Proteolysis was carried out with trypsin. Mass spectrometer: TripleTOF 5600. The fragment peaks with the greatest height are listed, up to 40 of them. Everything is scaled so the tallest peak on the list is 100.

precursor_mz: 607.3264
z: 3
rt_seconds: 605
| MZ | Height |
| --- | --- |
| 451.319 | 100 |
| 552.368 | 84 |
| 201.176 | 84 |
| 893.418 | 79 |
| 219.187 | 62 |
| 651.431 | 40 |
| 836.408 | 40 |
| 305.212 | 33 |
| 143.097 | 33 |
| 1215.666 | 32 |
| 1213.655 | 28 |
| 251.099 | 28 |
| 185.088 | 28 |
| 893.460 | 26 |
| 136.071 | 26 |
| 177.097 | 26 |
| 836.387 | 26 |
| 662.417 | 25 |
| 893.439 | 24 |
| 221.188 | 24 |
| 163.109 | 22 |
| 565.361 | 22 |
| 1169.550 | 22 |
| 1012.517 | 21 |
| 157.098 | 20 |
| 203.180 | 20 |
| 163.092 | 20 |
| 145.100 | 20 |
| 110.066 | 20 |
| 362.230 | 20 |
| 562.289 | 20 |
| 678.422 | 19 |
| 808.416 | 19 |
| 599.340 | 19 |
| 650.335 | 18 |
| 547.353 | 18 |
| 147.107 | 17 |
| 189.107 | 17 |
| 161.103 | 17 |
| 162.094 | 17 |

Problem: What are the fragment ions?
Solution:
y1+	451.319
y2+	552.368
y3+	651.431
b1+	362.230
b5+	650.335
b7+	836.408
b8+	893.418
b10+	1169.550
whole tag	305.212

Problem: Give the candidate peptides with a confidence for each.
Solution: (+304.21)-GSSGGGEGFEVTK(+304.21)
How sure: 99%

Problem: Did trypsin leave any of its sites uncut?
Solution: Missed cleavages: none.